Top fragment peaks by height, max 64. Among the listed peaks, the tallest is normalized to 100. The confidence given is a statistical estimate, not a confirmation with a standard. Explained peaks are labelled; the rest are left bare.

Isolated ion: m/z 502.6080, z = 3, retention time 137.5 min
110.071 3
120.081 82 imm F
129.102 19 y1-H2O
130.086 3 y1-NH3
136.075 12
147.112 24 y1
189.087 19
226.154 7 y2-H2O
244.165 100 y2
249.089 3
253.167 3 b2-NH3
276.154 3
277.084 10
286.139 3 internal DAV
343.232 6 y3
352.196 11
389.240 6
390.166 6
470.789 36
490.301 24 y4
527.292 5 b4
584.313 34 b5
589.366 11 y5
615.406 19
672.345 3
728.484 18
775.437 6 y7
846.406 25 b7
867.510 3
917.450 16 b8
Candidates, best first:
  LRQEGFDAVFVPK, probability 0.99
Mods: none; Calculated mass: 1504.8038 Da; Precursor error: -1.1 ppm; Intensity explained: 71%; Backbone bonds with an ion: 9 of 12; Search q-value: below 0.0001; Measured neutral mass: 1504.802 Da

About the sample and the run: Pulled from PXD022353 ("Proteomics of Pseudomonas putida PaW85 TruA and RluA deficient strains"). Species sampled: Pseudomonas putida KT2440. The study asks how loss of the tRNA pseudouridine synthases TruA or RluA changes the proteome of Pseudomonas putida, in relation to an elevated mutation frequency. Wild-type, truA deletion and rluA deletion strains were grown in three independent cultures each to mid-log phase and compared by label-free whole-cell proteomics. Sample details: strain: PaW85 (KT2440 isogenic); material: whole cells; genotype: rluA deletion; medium: M9 glucose + casamino acids; time: mid-log phase. The digesting enzyme was trypsin. Instrument | LTQ Orbitrap XL.